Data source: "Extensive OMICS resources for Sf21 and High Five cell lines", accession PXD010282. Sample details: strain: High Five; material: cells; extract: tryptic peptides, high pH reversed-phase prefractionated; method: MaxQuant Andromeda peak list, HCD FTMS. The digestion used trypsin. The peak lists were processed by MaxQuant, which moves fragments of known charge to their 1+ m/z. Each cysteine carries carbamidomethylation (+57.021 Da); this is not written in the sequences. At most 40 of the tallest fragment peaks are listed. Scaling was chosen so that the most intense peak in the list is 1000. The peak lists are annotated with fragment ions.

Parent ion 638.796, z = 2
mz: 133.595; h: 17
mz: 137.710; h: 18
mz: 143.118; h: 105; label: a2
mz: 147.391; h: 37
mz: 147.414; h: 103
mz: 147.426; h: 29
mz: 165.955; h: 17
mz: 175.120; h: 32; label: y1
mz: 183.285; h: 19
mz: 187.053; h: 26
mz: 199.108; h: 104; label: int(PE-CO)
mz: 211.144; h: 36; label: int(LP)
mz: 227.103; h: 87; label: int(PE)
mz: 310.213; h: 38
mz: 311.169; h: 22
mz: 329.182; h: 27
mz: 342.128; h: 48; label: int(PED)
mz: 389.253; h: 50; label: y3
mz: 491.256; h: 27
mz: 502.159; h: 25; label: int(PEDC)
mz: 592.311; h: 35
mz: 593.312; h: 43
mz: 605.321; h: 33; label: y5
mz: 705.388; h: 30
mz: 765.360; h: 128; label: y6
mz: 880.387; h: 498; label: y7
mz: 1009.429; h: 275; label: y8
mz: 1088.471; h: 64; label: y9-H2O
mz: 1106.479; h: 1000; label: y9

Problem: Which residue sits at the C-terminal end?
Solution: That is arginine (R).

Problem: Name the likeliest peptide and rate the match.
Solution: GLPEDCTDTIR [very high]

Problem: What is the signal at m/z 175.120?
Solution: Peak at m/z 175.120, assigned y1: the last residue (R), charge 1+.

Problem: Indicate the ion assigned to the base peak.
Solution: The peak at m/z 1106.479 belongs to y9, i.e. the last 9 residues (PEDCTDTIR), charge 1+.

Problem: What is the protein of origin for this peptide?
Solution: Alanyl-tRNA editing protein Aarsd1 (LOC113498042, A0A7E5VZF1, Trichoplusia ni), residues 186 to 196.